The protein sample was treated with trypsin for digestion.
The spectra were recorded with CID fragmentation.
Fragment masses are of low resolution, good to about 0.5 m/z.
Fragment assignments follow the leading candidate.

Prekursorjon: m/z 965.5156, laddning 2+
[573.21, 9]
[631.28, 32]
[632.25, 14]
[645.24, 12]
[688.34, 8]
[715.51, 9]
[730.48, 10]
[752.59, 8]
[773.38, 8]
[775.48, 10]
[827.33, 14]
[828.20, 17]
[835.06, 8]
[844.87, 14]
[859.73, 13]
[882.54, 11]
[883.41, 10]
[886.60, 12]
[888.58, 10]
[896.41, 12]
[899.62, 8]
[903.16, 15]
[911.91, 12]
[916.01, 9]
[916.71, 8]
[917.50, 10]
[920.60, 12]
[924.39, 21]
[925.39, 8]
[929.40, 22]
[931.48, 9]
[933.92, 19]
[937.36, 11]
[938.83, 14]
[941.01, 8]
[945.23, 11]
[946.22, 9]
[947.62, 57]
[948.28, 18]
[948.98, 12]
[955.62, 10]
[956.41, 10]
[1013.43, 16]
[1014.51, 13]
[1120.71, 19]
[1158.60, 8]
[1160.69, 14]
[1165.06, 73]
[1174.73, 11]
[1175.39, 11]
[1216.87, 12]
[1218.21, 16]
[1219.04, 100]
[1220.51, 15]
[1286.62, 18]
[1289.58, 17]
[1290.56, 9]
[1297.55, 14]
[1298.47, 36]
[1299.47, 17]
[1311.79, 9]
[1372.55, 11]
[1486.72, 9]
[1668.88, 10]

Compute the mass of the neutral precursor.
1929.017 Da, the result of (m/z minus 1.00728) times 2.

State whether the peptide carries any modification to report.
The answer is no.

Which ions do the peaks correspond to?
y5 at 573.21 | y7 +AA at 715.51 | y8 +L at 828.20 | y10 +GQ at 1013.43 | y11 +F at 1160.69 | y12 +E at 1289.58 | y12^2 at 645.24 | y16^2 at 844.87 | b9 at 917.50 | b13 at 1286.62 | b15 +AE at 1486.72 | b8-18 at 752.59 | b17-18 at 1668.88 | y10 M+1 at 1014.51 | y12 M+1 at 1290.56

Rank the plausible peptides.
AAVVQTAEFGQLAAESLPK (99%)

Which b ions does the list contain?
b9, b13 and b15.

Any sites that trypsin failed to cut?
There are none.

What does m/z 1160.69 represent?
m/z 1160.69 = y11; the last 11 residues (FGQLAAESLPK), charge 1+.

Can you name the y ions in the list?
y5, y7, y8, y10, y11, y12 and y16.